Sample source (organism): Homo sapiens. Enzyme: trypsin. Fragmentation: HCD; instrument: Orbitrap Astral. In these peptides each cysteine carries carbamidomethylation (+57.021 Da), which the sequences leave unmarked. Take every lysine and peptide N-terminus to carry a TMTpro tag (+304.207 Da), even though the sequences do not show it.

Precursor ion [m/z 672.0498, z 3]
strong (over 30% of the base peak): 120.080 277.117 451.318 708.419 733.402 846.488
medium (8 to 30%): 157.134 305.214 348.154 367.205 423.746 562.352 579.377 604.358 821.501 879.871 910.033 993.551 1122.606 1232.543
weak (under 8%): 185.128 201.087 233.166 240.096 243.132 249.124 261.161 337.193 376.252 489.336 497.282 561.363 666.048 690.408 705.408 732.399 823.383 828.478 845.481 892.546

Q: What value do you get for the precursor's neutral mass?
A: The calculation (m/z − 1.00728) × 3 returns 2013.128 Da.

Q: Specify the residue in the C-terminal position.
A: Lysine, i.e. K.

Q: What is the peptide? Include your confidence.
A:
1) ALDELFEAIEQK - very high, 99%

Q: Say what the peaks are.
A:
imm F 120.08
AI-CO internal 157.13
AI internal 185.13
EA internal 201.09
LF-CO internal 233.17
EL internal 243.13
FE-CO internal 249.12
LF internal 261.16
FE internal 277.12
intact tag 305.21
FEA internal 348.15
b1 376.25
y1 451.32
b2 489.34
y2-H2O 561.36
y2-NH3 562.35
y2 579.38
b3 604.36
precursor-H2O+++ 666.05
y3-H2O 690.41
a4 705.41
y3 708.42
b4 733.40
y4 821.50
b5-H2O 828.48
b5 846.49
y5 892.55
b6 993.55
b7 1122.61

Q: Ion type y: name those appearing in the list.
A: y1, y2, y3, y4 and y5.

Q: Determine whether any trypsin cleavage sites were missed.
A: Missed sites: 0.

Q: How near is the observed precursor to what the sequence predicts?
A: A theoretical m/z of 672.0499 puts the error at -0.2 ppm.

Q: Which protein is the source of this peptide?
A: Inverted formin-2 (INF2, Q27J81), residues 878 to 889.